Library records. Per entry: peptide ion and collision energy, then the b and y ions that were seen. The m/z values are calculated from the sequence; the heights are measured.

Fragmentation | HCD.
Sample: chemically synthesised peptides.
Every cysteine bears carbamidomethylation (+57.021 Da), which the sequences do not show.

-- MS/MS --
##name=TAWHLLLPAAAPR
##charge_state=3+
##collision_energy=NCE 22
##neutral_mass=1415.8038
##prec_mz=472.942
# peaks
173.092[20] (b2)
272.172[20] (y2)
291.672[999] (y6++)
343.209[40] (y3)
348.214[70] (y7++)
361.703[50] (b6++)
404.756[30] (y8++)
414.246[170] (y4)
418.245[50] (b7++)
466.771[50] (b8++)
485.283[150] (y5)
496.230[10] (b4)
502.290[20] (b9++)
582.336[430] (y6)
609.314[60] (b5)
622.867[30] (y11++)
695.420[20] (y7)
722.398[260] (b6)
808.504[20] (y8)
835.482[340] (b7)

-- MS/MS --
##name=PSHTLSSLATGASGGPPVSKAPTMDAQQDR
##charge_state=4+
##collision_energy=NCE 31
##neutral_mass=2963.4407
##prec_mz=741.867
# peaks
175.119[220] (y1)
185.092[40] (b2)
212.103[90] (b4++)
290.146[30] (y2)
309.154[30] (y5++)
312.161[20] (b6++)
322.151[40] (b3)
355.677[50] (b7++)
418.204[80] (y3)
423.199[90] (b4)
432.187[20] (y7++)
447.738[160] (b9++)
498.261[110] (b10++)
515.256[50] (y14+++)
526.772[190] (b11++)
531.238[160] (y9++)
536.283[100] (b5)
546.263[120] (y4)
547.607[390] (y15+++)
562.291[70] (b12++)
566.756[50] (y10++)
605.807[40] (b13++)
617.300[470] (y5)
623.315[160] (b6)
630.804[40] (y11++)
657.318[20] (y20+++)
674.320[170] (y12++)
710.347[250] (b7)
711.355[100] (b16++)
723.854[20] (y13++)
732.327[230] (y6)
772.380[400] (y14++)
820.907[999] (y15++)
823.431[260] (b8)
849.417[290] (y16++)
863.368[160] (y7)
877.928[659] (y17++)
892.441[20] (b28+++)
894.468[320] (b9)
916.979[20] (b20++)
921.444[689] (y18++)
927.459[20] (y28+++)
952.497[20] (b21++)
956.963[210] (y19++)
964.415[100] (y8)
985.473[320] (y20++)
995.516[80] (b10)
1035.997[160] (y21++)
1052.537[100] (b11)
1061.468[909] (y9)
1071.516[50] (y22++)
1123.574[80] (b12)
1132.505[420] (y10)
1210.606[30] (b13)
1260.600[120] (y11)
1267.628[10] (b14)
1324.649[60] (b15)
1347.632[180] (y12)
1446.701[30] (y13)
1543.753[80] (y14)

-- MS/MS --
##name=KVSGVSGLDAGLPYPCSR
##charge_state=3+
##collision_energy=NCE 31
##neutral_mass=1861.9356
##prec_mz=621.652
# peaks
175.119[20] (y1)
260.121[60] (y4++)
341.652[10] (y5++)
390.179[170] (y6++)
422.182[10] (y3)
422.232[20] (b9++)
457.751[10] (b10++)
471.293[40] (b5)
486.261[10] (b11++)
519.234[430] (y4)
558.325[10] (b6)
615.346[30] (b7)
682.298[80] (y5)
728.430[40] (b8)
746.367[30] (y14++)
779.350[999] (y6)
843.457[90] (b9)
892.435[20] (y7)
914.494[20] (b10)
949.456[30] (y8)
971.516[340] (b11)
1084.600[100] (b12)

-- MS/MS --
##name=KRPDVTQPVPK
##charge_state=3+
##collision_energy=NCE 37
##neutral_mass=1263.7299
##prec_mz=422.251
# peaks
147.113[170] (y1)
220.647[30] (y4++)
244.166[999] (y2)
249.145[60] (b4++)
285.203[40] (b2)
298.679[30] (b5++)
335.200[20] (y6++)
343.234[40] (y3)
349.203[40] (b6++)
413.233[30] (b7++)
440.287[100] (y4)
497.283[280] (b4)
568.345[60] (y5)
596.352[90] (b5)
669.393[50] (y6)
697.399[50] (b6)
825.458[70] (b7)

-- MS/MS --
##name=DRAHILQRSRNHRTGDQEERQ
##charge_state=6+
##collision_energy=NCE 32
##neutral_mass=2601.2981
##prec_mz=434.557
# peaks
147.076[246] (y1)
240.619[246] (b4++)
272.135[169] (b2)
297.161[46] (b5++)
303.178[369] (y2)
343.172[123] (b3)
353.703[15] (b6++)
411.902[31] (b10+++)
432.220[999] (y3)
480.231[615] (b4)
561.263[246] (y4)
593.315[46] (b5)
638.669[31] (b16+++)
689.321[123] (y5)
819.417[31] (b20+++)

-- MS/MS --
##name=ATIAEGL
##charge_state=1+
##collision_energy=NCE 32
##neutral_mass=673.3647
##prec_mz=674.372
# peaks
132.102[312] (y1)
173.092[780] (b2)
189.123[437] (y2)
286.176[937] (b3)
318.166[281] (y3)
357.213[999] (b4)
389.203[343] (y4)
486.256[219] (b5)

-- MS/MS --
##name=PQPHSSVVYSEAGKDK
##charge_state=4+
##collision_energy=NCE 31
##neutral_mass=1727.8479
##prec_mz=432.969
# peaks
147.113[123] (y1)
224.132[77] (y4++)
226.119[461] (b2)
230.619[215] (b4++)
259.650[215] (y5++)
262.140[338] (y2)
274.135[154] (b5++)
317.651[292] (b6++)
367.185[707] (b7++)
367.688[338] (y7++)
390.235[61] (y3)
416.719[476] (b8++)
447.256[722] (y4)
449.219[123] (y8++)
460.230[154] (b4)
498.251[92] (b9++)
498.753[123] (y9++)
518.293[999] (y5)
541.767[15] (b10++)
547.262[46] (b5)
634.294[92] (b6)
647.336[307] (y6)
733.363[384] (b7)
734.368[768] (y7)
832.431[384] (b8)
897.431[353] (y8)
995.495[31] (b9)
996.500[123] (y9)